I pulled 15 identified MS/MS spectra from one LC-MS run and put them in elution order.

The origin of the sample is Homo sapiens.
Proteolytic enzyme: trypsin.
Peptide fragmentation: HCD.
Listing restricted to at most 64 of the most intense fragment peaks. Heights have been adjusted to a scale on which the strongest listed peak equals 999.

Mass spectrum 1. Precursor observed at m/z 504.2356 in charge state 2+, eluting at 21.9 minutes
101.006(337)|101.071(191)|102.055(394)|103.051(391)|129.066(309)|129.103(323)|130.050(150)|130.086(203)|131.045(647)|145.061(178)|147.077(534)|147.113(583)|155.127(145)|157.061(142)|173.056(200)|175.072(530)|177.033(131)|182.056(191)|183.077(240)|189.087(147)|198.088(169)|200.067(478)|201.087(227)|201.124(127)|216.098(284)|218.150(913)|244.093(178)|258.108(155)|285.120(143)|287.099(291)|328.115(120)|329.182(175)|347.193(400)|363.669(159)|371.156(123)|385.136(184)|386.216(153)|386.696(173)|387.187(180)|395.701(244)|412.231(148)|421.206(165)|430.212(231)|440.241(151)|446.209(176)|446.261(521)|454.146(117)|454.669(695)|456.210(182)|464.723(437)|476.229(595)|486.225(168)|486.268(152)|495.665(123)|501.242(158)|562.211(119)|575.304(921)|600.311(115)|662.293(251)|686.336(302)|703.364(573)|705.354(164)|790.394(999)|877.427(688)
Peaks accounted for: y1 (147.113) | y2 (218.150) | y3 (347.193) | y4 (446.261) | y5 (575.304) | y6 (703.364) | y7 (790.394) | y7++ (395.701) | y8 (877.427) | b1 (131.045) | b5 (562.211) | y1-H2O (129.103) | y1-NH3 (130.086) | y2-NH3 (201.124) | y3-H2O (329.182) | y6-NH3 (686.336) | y7-H2O++ (386.696) | y7-NH3++ (387.187) | y8-H2O++ (430.212) | b2-H2O (200.067) | b3-H2O (287.099) | a1 (103.051) | SS-CO internal (147.077) | SS-H2O internal (157.061) | SS internal (175.072) | EA-H2O internal (183.077) | SQ-H2O internal (198.088) | EA internal (201.087) | SQ internal (216.098) | QE internal (258.108) | Imm-Q (101.071) | Imm-E (102.055)
Peptide call: [+43.0058]-SSSQEVEAK (confidence 0.99)
Source protein: WD repeat-containing protein 75 (WDR75, Q8IWA0)
Position in protein: 137-145
Measured neutral mass: 1006.457 Da

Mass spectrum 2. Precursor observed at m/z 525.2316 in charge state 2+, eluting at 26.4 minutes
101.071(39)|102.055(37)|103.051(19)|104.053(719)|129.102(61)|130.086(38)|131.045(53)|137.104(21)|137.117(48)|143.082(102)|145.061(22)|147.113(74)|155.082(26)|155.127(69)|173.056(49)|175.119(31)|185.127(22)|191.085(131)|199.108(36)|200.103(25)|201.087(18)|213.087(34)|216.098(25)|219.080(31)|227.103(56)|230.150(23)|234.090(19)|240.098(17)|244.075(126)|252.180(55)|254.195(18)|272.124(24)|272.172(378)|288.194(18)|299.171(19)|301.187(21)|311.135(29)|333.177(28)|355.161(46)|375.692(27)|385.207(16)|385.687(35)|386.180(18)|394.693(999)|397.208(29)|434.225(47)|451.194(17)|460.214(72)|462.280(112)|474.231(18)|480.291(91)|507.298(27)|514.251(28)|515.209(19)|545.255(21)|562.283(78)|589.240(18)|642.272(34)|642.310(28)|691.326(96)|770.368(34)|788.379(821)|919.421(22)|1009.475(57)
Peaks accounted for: y1 (147.113) | y3 (333.177) | y4 (434.225) | y5 (562.283) | y6 (691.326) | y7 (788.379) | y7++ (394.693) | y8 (919.421) | y8++ (460.214) | b1 (131.045) | y1-H2O (129.102) | y1-NH3 (130.086) | y5-NH3 (545.255) | y7-H2O (770.368) | y7-H2O++ (385.687) | y7-NH3++ (386.180) | b2-H2O (244.075) | a1 (103.051) | a2 (234.090) | PE-CO internal (199.108) | PE internal (227.103) | PEQ internal (355.161) | PEQTGE internal (642.272) | Imm-Q (101.071) | Imm-E (102.055) | Imm-M (104.053)
Peptide call: [+43.0058]-SMPEQTGEK (confidence 0.99)
Source protein: Large ribosomal subunit protein eL30 (RPL30, P62888)
Position in protein: 107-115
Measured neutral mass: 1048.449 Da

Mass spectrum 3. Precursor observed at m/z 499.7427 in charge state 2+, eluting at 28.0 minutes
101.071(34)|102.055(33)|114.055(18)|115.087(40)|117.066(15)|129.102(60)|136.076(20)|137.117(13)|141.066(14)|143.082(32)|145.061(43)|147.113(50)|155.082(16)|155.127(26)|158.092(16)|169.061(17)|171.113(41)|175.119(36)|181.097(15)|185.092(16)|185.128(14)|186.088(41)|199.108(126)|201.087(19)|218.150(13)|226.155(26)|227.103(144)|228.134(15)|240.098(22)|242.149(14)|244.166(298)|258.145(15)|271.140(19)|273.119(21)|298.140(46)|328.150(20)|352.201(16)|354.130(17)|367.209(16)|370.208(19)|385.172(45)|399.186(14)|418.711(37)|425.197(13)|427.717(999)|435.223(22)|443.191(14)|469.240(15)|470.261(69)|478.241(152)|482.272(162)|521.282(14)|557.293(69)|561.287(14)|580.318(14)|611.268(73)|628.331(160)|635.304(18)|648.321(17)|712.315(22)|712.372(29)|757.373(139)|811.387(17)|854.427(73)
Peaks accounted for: y1 (147.113) | y2 (244.166) | y4 (470.261) | y5 (557.293) | y6 (628.331) | y7 (757.373) | y8 (854.427) | y8++ (427.717) | b1 (145.061) | y1-H2O (129.102) | y2-H2O (226.155) | y8-H2O++ (418.711) | a1 (117.066) | SP internal (185.092) | PE-CO internal (199.108) | EA internal (201.087) | PE internal (227.103) | PEA internal (298.140) | PEAS internal (385.172) | PEASPE internal (611.268) | Imm-E (102.055)
Peptide call: [+43.0058]-TPEASPEPK (confidence 0.99)
Source protein: 26S proteasome non-ATPase regulatory subunit 1 (PSMD1, Q99460)
Position in protein: 311-319
Measured neutral mass: 997.471 Da

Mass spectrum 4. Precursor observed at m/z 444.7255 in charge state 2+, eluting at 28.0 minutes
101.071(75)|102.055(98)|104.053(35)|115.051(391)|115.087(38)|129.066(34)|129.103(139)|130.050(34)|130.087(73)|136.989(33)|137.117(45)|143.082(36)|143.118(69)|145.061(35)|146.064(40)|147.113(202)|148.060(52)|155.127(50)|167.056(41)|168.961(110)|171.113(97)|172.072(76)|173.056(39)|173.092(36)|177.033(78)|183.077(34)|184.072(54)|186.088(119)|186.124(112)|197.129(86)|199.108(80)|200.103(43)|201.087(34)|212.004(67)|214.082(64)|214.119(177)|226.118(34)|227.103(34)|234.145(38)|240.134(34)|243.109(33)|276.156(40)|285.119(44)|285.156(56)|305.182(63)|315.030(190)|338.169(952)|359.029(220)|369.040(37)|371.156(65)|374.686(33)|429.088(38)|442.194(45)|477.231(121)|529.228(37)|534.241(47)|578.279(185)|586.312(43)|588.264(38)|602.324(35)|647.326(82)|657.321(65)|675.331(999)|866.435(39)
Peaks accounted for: y1 (147.113) | y2 (234.145) | y3 (305.182) | y5 (477.231) | y6 (578.279) | y7 (675.331) | y7++ (338.169) | b1 (115.051) | b2 (214.119) | y1-H2O (129.103) | y1-NH3 (130.087) | y7-H2O (657.321) | a2 (186.124) | GD-CO internal (145.061) | PT-CO internal (171.113) | GD internal (173.056) | VP internal (197.129) | PT internal (199.108) | PTGD internal (371.156) | PTGDA internal (442.194) | PTGDAS internal (529.228)
Peptide call: [+43.0058]-AVPTGDASK (confidence 0.99)
Source protein: Filamin-A (FLNA, P21333)
Position in protein: 1636-1644
Measured neutral mass: 887.436 Da

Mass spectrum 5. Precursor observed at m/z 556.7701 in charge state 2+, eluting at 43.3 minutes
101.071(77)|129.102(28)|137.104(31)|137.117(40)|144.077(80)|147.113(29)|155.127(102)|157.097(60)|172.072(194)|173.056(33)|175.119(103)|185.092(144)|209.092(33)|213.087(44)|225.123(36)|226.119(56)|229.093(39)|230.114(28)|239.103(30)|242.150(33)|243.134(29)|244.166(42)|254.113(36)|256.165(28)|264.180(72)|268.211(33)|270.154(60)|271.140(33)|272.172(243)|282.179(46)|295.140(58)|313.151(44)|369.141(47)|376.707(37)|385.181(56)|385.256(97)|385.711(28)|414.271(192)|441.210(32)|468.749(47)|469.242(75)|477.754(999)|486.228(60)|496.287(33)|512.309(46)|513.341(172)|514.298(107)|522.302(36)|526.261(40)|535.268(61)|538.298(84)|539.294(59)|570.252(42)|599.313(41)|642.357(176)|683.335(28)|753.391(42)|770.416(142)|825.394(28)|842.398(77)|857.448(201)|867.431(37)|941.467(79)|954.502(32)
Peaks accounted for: y1 (175.119) | y2 (272.172) | y3 (385.256) | y4 (514.298) | y5 (642.357) | y6 (770.416) | y6++ (385.711) | y7 (857.448) | y8 (954.502) | y8++ (477.754) | y4-H2O (496.287) | y6-NH3 (753.391) | y6-H2O++ (376.707) | y8-H2O++ (468.749) | y8-NH3++ (469.242) | PS-CO internal (157.097) | PS internal (185.092) | EL-H2O internal (225.123) | EL internal (243.134) | PSQ-H2O internal (295.140) | PSQ internal (313.151) | PSQQ internal (441.210) | PSQQE internal (570.252) | PSQQEL internal (683.335) | Imm-Q (101.071)
Peptide call: [+43.0058]-DPSQQELPR (confidence 0.99)
Source protein: Fatty acid synthase (FASN, P49327)
Position in protein: 1172-1180
Measured neutral mass: 1111.526 Da

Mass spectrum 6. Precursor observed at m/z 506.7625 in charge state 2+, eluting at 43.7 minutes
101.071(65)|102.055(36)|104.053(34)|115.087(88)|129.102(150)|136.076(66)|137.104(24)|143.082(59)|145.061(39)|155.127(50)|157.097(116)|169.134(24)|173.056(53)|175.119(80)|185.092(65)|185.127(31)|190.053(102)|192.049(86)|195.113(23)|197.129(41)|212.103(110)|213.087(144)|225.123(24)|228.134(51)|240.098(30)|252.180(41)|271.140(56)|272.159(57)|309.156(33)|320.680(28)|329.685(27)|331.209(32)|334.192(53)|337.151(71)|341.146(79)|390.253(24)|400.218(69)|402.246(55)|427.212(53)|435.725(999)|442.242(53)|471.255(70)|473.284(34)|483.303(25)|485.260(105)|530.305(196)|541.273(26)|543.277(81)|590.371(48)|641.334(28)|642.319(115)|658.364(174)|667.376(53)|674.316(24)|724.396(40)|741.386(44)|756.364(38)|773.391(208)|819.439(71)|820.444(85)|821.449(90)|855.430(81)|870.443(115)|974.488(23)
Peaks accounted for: y1 (175.119) | y3 (331.209) | y4 (402.246) | y5 (473.284) | y6 (530.305) | y7 (658.364) | y7++ (329.685) | y8 (773.391) | y9 (870.443) | y9++ (435.725) | b1 (143.082) | y7-NH3 (641.334) | y8-NH3 (756.364) | y9-NH3++ (427.212) | b3-H2O (337.151) | a1 (115.087) | GV-CO internal (129.102) | GV internal (157.097) | PD-CO internal (185.092) | PD internal (213.087) | AGV internal (228.134) | PDQ internal (341.146) | Imm-Q (101.071)
Peptide call: [+43.0058]-VPDQGAAGVR (confidence 0.99)
Source protein: Unconventional myosin-Ie (MYO1E, Q12965)
Position in protein: 1020-1029
Measured neutral mass: 1011.510 Da

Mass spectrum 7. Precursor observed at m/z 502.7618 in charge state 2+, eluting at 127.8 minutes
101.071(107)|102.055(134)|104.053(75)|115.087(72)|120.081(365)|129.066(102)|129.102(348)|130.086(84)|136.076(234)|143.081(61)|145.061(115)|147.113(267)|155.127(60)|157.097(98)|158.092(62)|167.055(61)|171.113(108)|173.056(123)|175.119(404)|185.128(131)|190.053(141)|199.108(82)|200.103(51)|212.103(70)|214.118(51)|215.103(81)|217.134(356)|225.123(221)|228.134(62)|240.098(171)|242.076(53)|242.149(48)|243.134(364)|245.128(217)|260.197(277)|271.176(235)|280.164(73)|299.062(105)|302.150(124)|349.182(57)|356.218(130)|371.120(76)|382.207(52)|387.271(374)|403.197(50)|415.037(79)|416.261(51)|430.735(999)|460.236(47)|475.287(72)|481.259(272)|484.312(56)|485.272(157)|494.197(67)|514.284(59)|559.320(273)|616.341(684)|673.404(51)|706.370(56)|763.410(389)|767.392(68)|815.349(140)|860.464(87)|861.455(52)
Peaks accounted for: y1 (175.119) | y3 (349.182) | y5 (559.320) | y5++ (280.164) | y6 (616.341) | y7 (763.410) | y7++ (382.207) | y8 (860.464) | y8++ (430.735) | b1 (145.061) | y1-NH3 (158.092) | a2 (214.118) | PFG internal (302.150) | Imm-F (120.081)
Peptide call: [+43.0058]-TPFGPLSSR (confidence 0.99)
Source protein: Forkhead box protein K1 (FOXK1, P85037)
Position in protein: 407-415
Measured neutral mass: 1003.509 Da

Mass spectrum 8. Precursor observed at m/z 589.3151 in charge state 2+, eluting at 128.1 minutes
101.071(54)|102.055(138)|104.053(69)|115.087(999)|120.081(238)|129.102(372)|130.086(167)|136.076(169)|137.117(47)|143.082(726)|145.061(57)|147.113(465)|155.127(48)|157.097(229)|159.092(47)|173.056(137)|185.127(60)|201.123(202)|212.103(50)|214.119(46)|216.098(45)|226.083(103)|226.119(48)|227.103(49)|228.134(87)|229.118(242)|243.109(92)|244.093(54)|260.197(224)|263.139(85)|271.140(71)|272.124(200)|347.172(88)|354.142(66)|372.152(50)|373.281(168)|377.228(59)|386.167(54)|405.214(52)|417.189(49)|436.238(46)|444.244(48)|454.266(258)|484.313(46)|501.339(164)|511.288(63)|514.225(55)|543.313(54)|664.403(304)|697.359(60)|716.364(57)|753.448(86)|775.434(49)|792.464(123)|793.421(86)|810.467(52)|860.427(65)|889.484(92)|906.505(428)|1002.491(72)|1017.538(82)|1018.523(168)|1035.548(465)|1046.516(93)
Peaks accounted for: y1 (147.113) | y2 (260.197) | y3 (373.281) | y4 (501.339) | y5 (664.403) | y6 (792.464) | y7 (906.505) | y8 (1035.548) | b1 (143.082) | b2 (272.124) | b3 (386.167) | b4 (514.225) | y1-H2O (129.102) | y1-NH3 (130.086) | y4-NH3 (484.313) | y6-NH3 (775.434) | y7-NH3 (889.484) | y8-H2O (1017.538) | y8-NH3 (1018.523) | a1 (115.087) | EN-CO internal (216.098) | EN-H2O internal (226.083) | NQ internal (243.109) | EN internal (244.093) | ENQ-H2O internal (354.142) | ENQ internal (372.152) | YQL internal (405.214) | Imm-Q (101.071) | Imm-E (102.055) | Imm-Y (136.076)
Peptide call: [+43.0058]-VENQYQLLK (confidence 0.99)
Source protein: Inhibitor of nuclear factor kappa-B kinase-interacting protein (IKBIP, Q70UQ0)
Position in protein: 72-80
Measured neutral mass: 1176.616 Da

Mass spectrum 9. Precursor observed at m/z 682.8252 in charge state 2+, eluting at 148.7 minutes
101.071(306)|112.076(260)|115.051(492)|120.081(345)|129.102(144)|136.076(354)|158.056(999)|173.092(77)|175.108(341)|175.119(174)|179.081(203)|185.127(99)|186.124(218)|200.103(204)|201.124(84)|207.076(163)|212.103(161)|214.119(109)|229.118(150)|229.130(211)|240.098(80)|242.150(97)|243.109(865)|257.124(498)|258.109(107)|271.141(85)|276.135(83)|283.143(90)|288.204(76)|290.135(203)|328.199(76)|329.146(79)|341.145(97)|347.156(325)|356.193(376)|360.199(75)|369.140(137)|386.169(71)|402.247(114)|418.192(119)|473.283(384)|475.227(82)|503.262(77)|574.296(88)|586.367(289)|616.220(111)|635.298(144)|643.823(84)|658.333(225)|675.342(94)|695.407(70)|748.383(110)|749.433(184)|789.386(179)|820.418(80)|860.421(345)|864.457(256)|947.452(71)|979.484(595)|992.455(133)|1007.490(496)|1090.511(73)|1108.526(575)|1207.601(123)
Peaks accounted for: y1 (175.119) | y2 (288.204) | y3 (402.247) | y4 (473.283) | y5 (586.367) | y6 (749.433) | y7 (864.457) | y8 (979.484) | y9 (1108.526) | y10 (1207.601) | b1 (158.056) | b2 (257.124) | b3 (386.169) | b5 (616.220) | y9-H2O (1090.511) | b2-NH3 (240.098) | b3-NH3 (369.140) | a2 (229.130) | Imm-Y (136.076)
Peptide call: [+43.0058]-NVEDDYIANLR (confidence 0.99)
Source protein: DnaJ homolog subfamily B member 12 (DNAJB12, Q9NXW2)
Position in protein: 316-326
Measured neutral mass: 1363.636 Da

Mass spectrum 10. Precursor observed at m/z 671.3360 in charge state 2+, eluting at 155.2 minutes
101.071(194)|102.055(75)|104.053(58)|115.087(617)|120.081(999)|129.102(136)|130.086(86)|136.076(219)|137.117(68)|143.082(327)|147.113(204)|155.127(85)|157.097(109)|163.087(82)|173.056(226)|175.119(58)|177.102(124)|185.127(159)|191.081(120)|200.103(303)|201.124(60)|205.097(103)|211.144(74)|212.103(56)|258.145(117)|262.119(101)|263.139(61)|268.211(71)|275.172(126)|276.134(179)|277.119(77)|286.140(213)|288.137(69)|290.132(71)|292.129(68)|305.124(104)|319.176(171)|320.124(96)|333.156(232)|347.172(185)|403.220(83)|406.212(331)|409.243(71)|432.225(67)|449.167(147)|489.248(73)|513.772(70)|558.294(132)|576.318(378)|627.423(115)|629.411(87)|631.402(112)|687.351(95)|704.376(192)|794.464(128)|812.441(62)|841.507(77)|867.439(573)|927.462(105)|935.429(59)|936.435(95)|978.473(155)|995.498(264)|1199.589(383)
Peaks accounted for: y1 (147.113) | y2 (275.172) | y3 (406.212) | y5 (576.318) | y6 (704.376) | y7 (867.439) | y8 (995.498) | y10 (1199.589) | b1 (143.082) | b2 (200.103) | b3 (347.172) | y1-H2O (129.102) | y1-NH3 (130.086) | y2-NH3 (258.145) | y6-NH3 (687.351) | y8-NH3 (978.473) | a1 (115.087) | a3 (319.176) | GF-CO internal (177.102) | GF internal (205.097) | FQ internal (276.134) | QY internal (292.129) | GFQ internal (333.156) | Imm-Q (101.071) | Imm-M (104.053) | Imm-F (120.081) | Imm-Y (136.076)
Peptide call: [+43.0058]-VGFQYQGIMQK (confidence 0.99)
Source protein: YLP motif-containing protein 1 (YLPM1, P49750)
Position in protein: 398-408
Measured neutral mass: 1340.657 Da

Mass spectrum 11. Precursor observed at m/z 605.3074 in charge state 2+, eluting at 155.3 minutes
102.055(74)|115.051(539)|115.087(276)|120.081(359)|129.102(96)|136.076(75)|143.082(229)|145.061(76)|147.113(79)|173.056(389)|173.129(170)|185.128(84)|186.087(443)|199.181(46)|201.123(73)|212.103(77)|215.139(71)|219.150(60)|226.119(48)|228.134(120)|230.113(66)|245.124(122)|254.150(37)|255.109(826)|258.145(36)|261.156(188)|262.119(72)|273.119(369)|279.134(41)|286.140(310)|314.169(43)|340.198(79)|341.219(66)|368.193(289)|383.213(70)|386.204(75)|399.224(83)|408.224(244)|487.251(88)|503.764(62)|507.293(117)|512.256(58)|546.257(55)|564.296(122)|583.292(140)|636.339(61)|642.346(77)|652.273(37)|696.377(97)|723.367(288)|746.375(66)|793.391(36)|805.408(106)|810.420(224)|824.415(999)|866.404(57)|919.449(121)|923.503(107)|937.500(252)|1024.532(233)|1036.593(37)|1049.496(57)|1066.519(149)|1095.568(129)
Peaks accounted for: y1 (147.113) | y2 (261.156) | y3 (408.224) | y4 (507.293) | y5 (636.339) | y6 (723.367) | y7 (824.415) | y8 (937.500) | y9 (1024.532) | y10 (1095.568) | b1 (115.051) | b2 (186.087) | b3 (273.119) | b4 (386.204) | b5 (487.251) | y1-H2O (129.102) | y9-H2O++ (503.764) | b3-H2O (255.109) | b4-H2O (368.193) | a3 (245.124) | SI-CO internal (173.129) | SI internal (201.123) | IT internal (215.139) | FN internal (262.119) | Imm-E (102.055) | Imm-F (120.081)
Peptide call: [+43.0058]-AASITSEVFNK (confidence 0.99)
Source protein: FACT complex subunit SPT16 (SUPT16H, Q9Y5B9)
Position in protein: 186-196
Measured neutral mass: 1208.600 Da

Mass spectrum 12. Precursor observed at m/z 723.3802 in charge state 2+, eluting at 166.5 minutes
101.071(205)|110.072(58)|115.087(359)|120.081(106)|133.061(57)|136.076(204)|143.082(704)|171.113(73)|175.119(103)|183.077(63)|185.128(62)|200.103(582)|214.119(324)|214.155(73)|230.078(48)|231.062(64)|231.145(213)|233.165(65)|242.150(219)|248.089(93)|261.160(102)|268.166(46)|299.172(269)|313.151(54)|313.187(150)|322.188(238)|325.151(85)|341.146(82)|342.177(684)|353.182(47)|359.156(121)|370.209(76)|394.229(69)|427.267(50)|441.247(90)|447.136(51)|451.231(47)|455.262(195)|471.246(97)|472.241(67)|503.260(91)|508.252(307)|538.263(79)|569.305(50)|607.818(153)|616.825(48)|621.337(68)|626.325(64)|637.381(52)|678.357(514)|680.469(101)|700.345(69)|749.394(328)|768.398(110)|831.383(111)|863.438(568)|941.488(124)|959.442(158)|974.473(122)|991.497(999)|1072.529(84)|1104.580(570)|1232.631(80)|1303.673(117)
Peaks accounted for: y1 (175.119) | y2 (322.188) | y3 (451.231) | y4 (508.252) | y5 (621.337) | y6 (678.357) | y7 (749.394) | y8 (863.438) | y9 (991.497) | y10 (1104.580) | y11 (1232.631) | y11++ (616.825) | y12 (1303.673) | b1 (143.082) | b2 (214.119) | b3 (342.177) | b4 (455.262) | b7 (768.398) | y9-NH3 (974.473) | y11-H2O++ (607.818) | b3-NH3 (325.151) | a1 (115.087) | a4 (427.267) | GL internal (171.113) | AQ internal (200.103) | QI-CO internal (214.155) | QI internal (242.150) | AGLG internal (299.172) | AQI internal (313.187) | QIQ internal (370.209) | AQIQ internal (441.247) | Imm-Q (101.071) | Imm-F (120.081)
Peptide call: [+43.0058]-VAQIQNAGLGEFR (confidence 0.99)
Source protein: Pre-mRNA-splicing factor ISY1 homolog (ISY1, Q9ULR0)
Position in protein: 57-69
Measured neutral mass: 1444.746 Da

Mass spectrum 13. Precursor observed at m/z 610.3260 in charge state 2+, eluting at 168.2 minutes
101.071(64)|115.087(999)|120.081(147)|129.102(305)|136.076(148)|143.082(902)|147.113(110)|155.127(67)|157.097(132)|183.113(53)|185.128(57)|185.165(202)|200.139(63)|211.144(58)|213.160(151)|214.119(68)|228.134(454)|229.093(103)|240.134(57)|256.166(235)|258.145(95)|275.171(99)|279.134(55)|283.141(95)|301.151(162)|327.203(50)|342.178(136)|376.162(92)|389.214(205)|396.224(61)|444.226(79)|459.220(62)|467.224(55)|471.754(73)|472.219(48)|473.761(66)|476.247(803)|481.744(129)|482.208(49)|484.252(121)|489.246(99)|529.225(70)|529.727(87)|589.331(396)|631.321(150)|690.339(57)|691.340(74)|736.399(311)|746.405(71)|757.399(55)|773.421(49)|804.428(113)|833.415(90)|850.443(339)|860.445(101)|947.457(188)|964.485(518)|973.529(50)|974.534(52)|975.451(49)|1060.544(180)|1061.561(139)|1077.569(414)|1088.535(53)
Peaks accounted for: y1 (147.113) | y2 (275.171) | y3 (389.214) | y4 (476.247) | y5 (589.331) | y6 (736.399) | y7 (850.443) | y8 (964.485) | y9 (1077.569) | b1 (143.082) | b2 (256.166) | b4 (484.252) | b5 (631.321) | y1-H2O (129.102) | y2-NH3 (258.145) | y4-NH3 (459.220) | y7-NH3 (833.415) | y8-NH3 (947.457) | y9-NH3 (1060.544) | b4-NH3 (467.224) | a1 (115.087) | LN-CO internal (200.139) | LN internal (228.134) | NN internal (229.093) | LNN internal (342.178) | NNF internal (376.162) | LNNF internal (489.246) | Imm-Q (101.071) | Imm-F (120.081)
Peptide call: [+43.0058]-VLNNFISNQK (confidence 0.99)
Source protein: Proliferation marker protein Ki-67 (MKI67, P46013)
Position in protein: 736-745
Measured neutral mass: 1218.637 Da

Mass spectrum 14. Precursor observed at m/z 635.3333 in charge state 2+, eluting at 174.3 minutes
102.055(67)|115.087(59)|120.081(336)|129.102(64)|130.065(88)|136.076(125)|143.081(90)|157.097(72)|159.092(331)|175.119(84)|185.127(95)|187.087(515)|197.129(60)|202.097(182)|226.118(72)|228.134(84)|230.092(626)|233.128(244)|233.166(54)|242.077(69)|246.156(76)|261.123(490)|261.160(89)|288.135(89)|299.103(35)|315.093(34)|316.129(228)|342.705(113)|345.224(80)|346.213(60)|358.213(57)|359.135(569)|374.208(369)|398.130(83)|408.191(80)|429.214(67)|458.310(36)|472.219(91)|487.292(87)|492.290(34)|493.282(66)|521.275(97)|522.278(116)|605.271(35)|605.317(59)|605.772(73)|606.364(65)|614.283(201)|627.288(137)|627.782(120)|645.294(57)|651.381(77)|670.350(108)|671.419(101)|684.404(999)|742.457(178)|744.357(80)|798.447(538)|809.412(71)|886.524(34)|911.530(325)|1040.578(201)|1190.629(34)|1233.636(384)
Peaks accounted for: y1 (175.119) | y2 (246.156) | y3 (345.224) | y4 (458.310) | y6 (684.404) | y6++ (342.705) | y7 (798.447) | y8 (911.530) | y9 (1040.578) | b1 (230.092) | b2 (359.135) | b3 (472.219) | a1 (202.097) | LN internal (228.134) | Imm-E (102.055) | Imm-W (159.092)
Peptide call: [+43.0058]-WELNPEIVAR (confidence 0.99)
Source protein: Large ribosomal subunit protein bL9m (MRPL9, Q9BYD2)
Position in protein: 182-191
Measured neutral mass: 1268.652 Da

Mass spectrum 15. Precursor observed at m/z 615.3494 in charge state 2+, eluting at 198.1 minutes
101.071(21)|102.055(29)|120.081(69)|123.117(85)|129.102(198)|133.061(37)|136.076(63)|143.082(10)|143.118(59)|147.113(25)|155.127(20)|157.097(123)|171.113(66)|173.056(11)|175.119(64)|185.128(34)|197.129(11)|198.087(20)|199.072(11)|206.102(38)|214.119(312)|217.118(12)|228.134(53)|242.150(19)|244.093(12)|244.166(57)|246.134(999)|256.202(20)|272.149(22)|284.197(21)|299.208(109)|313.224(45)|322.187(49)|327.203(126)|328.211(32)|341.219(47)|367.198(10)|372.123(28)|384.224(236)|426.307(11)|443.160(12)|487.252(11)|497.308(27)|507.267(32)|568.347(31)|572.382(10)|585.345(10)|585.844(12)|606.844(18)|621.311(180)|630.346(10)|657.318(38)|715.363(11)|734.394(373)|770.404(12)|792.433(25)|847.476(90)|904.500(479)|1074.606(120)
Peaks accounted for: y1 (175.119) | y2 (322.187) | y4 (507.267) | y5 (621.311) | y6 (734.394) | y7 (847.476) | y8 (904.500) | y10 (1074.606) | a2 (185.128) | parent-NH3++ (606.844) | GLG internal (228.134) | LGI internal (284.197) | ILN internal (341.219) | Imm-F (120.081)
Peptide call: [+42.0106]-LGLGILNNAFR (confidence 0.90)
Source protein: Nuclear factor NF-kappa-B p105 subunit (NFKB1, P19838)
Position in protein: 839-849
Measured neutral mass: 1228.684 Da